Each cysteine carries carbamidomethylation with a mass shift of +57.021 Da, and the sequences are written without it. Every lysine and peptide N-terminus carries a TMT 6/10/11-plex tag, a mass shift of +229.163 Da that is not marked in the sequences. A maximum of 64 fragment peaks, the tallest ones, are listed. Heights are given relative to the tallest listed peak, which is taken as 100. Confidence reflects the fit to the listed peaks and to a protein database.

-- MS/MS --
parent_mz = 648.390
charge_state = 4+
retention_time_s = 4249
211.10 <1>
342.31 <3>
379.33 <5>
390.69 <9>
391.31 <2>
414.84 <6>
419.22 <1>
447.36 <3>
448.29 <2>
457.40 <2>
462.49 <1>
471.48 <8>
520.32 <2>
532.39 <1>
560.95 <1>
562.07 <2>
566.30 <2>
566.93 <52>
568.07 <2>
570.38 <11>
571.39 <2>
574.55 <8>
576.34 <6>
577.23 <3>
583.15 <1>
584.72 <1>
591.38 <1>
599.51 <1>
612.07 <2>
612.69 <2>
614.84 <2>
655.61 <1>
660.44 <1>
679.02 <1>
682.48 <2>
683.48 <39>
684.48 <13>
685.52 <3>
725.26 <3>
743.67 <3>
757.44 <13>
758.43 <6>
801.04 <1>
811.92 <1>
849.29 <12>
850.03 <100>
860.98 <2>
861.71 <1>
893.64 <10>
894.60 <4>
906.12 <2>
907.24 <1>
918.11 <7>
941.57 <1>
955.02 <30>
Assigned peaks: 379.33: y6++, 390.69: b6++, 566.93: y12+++, 570.38: b4, 571.39: b4 isotope, 683.48: b5, 684.48: b5 isotope, 743.67: y10++, 757.44: y6, 758.43: y6 isotope, 849.29: y12++, 860.98: b12++, 893.64: b7, 894.60: b7 isotope, 906.12: y13++, 955.02: y14++
Sequences that fit:
1. VLAGLPLPDEEKLPQLFPR - 99%
PTMs: only the fixed ones
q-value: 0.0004
Protein's organism: Pelagomonas calceolata
Neutral mass: 2589.531 Da

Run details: The material is from Pelagomonas calceolata. Experimental condition: strain: CCMP1756; material: cells; medium: Aquil synthetic seawater; mixed conditions: iron replete, deplete and resupply at high and low light, day and night, plus pooled reference; fraction: 9. Proteolysis: trypsin. Data were collected with CID fragmentation on LTQ Orbitrap Velos. Low-resolution MS/MS; allow 0.5 m/z on fragment masses.